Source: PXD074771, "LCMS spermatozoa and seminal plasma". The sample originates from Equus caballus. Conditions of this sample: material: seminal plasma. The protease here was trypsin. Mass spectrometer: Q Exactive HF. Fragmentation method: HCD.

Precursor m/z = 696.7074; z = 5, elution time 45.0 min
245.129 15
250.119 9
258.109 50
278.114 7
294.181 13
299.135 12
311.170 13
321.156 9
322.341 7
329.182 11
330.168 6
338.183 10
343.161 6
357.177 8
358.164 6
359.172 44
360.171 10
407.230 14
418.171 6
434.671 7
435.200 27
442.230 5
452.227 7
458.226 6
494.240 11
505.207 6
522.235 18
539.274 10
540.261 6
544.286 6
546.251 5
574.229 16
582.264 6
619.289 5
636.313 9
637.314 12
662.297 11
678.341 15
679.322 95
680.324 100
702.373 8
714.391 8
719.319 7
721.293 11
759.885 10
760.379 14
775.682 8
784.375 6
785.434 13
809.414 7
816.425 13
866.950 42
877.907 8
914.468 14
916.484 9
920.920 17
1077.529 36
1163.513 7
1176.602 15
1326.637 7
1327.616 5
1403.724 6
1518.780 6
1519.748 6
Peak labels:
294.181 → y2
784.375 → y12++
920.920 → y15++
775.682 → y19+++
574.229 → b5
721.293 → b6
719.319 → y11-NH3++
Match: C[+57.0215]GENLFM[+15.9949]SSIPNSWSDAIQNWHDEVHDFK (confidence 60%)
Measured neutral mass: 3478.501 Da
Further peaks fit a co-eluting peptide: ADAVTLDGGLVYEAGLHPYK/3 at m/z 697.03, with b3 258.109, b4 357.177, y3 407.230, b5 458.226, y4 544.286, y6 714.391, y7 785.434, y8 914.468, y9 1077.529, y10 1176.602, y13 1403.724